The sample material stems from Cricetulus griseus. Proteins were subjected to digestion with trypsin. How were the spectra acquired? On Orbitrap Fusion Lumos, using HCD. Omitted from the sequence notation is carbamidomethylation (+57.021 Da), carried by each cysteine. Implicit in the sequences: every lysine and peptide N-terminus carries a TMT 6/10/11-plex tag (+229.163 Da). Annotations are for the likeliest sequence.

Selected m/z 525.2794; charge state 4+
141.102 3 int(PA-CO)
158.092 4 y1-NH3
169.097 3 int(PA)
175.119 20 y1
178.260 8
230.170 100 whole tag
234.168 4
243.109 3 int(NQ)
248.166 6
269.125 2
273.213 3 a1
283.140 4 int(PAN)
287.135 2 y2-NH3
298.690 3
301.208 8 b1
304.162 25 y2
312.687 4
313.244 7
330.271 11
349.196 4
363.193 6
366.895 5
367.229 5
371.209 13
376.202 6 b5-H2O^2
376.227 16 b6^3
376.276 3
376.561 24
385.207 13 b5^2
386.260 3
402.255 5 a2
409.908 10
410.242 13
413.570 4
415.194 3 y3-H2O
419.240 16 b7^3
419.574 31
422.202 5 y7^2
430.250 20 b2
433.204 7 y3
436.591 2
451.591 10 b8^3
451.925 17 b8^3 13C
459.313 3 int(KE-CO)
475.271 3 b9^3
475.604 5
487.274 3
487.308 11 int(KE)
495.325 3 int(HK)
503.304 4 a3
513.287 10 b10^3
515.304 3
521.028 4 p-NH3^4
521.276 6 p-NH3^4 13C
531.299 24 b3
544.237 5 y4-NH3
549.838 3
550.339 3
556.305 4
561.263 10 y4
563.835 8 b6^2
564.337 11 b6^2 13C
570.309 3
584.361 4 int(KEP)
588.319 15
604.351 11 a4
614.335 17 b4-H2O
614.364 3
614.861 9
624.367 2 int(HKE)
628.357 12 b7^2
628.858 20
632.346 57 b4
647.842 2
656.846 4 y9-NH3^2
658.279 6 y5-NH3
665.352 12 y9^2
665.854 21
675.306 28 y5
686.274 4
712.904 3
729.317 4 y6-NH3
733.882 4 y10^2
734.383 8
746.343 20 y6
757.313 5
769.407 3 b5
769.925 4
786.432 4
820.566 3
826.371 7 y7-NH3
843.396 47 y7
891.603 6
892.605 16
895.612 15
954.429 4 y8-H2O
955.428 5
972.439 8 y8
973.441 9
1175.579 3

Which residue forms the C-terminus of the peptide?
Arginine (R).

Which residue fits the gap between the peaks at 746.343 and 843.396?
The gap is 97.053, which matches proline (P), residue mass 97.053.

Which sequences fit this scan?
AETTHKEPANQEER (99%)

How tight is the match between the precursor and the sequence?
+1.4 ppm, based on a calculated m/z of 525.2787.

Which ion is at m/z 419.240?
The peak at m/z 419.240 is b7^3: the first 7 residues (AETTHKE), charge 3+.

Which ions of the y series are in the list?
y1, y2, y3, y4, y5, y6, y7, y8, y9 and y10.

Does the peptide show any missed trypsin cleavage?
1 found, after K6.